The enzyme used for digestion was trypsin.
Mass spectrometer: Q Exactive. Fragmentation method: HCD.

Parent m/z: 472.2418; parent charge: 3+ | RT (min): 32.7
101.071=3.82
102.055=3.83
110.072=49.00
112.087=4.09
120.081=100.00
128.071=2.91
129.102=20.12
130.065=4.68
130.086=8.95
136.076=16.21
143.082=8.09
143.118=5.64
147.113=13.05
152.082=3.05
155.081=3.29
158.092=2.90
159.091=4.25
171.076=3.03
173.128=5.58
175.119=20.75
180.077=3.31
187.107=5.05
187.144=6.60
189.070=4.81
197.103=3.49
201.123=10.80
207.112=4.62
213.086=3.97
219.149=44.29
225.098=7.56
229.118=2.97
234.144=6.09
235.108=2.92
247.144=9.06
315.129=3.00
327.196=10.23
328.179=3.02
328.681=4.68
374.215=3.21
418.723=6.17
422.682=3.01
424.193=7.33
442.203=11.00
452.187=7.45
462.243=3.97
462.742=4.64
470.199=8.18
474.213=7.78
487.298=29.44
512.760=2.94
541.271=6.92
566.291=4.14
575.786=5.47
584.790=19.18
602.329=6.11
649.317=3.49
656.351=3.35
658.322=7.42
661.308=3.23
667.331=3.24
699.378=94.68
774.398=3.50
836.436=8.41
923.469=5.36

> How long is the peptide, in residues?
It contains 13 residues.

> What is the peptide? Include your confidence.
VFSGTSHPDLAQR - very strong

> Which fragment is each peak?
101.071: Imm-Q | 110.072: Imm-H | 112.087: Imm-R-NH3 | 120.081: Imm-F | 158.092: y1-NH3 | 175.119: y1 | 197.103: SH-CO internal | 201.123: DL-CO internal | 207.112: FS-CO internal | 213.086: PD internal | 219.149: a2 | 225.098: SH internal | 229.118: DL internal | 235.108: FS internal | 247.144: b2 | 374.215: y3 | 418.723: y7++ | 462.243: y8++ | 462.742: y8++ isotope | 487.298: y4 | 512.760: y9++ | 541.271: y10++ | 575.786: y11-H2O++ | 584.790: y11++ | 602.329: y5 | 649.317: y12-H2O++ | 658.322: y12++ | 699.378: y6 | 836.436: y7 | 923.469: y8

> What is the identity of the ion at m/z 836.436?
Peak at m/z 836.436, assigned y7: the last 7 residues (HPDLAQR), charge 1+.

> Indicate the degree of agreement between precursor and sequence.
Compared with the calculated m/z (472.2406), the error amounts to +2.5 ppm.

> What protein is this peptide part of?
ribose-phosphate diphosphokinase (Prps, Q9VT33), residues 53 to 65.